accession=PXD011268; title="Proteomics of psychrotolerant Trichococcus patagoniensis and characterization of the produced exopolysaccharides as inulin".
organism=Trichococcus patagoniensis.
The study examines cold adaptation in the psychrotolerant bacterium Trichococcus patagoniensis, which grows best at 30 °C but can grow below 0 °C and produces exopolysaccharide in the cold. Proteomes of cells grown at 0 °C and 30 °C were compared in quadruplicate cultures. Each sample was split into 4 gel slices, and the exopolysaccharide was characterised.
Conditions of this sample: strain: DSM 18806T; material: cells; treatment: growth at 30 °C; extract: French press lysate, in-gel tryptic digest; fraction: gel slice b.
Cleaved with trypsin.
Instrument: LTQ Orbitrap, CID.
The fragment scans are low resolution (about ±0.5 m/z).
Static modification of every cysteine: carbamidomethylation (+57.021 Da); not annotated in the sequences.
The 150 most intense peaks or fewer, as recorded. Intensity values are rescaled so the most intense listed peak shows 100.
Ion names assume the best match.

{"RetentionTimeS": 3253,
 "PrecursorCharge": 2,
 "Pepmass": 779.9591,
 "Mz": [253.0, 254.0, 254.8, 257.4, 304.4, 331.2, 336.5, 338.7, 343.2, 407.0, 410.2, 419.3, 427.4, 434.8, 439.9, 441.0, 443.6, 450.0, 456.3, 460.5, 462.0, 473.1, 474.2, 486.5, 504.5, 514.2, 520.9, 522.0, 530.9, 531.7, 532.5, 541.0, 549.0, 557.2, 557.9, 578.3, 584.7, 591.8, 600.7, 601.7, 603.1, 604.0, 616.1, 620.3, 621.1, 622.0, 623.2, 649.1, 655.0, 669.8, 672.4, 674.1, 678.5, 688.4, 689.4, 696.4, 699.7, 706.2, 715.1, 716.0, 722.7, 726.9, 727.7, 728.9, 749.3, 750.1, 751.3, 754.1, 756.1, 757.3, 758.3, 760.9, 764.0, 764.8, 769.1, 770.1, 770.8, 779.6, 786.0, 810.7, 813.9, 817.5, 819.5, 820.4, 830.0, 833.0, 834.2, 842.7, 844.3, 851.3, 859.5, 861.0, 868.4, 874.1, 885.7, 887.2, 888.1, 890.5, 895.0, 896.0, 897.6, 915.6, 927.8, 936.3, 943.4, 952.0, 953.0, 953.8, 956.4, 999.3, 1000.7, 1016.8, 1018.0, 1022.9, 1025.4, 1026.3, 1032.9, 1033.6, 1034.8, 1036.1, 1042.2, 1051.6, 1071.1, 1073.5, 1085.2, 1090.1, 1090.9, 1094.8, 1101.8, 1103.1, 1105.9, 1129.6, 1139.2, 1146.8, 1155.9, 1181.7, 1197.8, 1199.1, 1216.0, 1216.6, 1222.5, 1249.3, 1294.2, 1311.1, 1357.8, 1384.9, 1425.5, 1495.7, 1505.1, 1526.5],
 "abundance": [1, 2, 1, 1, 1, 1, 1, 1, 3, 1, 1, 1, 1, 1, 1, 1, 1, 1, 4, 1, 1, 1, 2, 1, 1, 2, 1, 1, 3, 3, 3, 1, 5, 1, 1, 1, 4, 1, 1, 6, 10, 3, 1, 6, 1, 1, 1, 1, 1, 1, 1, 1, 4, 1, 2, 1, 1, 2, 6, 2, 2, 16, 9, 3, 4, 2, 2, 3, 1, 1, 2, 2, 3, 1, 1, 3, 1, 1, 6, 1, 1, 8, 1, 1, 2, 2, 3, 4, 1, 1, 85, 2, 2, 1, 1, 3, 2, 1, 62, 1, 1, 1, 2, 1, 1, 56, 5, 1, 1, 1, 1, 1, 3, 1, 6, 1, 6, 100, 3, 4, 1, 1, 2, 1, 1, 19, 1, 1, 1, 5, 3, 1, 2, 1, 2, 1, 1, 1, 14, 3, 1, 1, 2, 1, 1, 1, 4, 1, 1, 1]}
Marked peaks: 343.2 -> y3 +PKV; 456.3 -> y4 +I; 603.1 -> y5 +F; 887.2 -> y8 +GNL; 1216.6 -> b12; 604.0 -> y5 13C
Rank 1: AIMAATLGNLFIPKV 0.90
Matched intensity: 4%
Bonds covered: 4 of 14
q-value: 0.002
Measured neutral mass: 1557.904 Da
Order taken from the database: A1-L7, G8-L10, P13-V15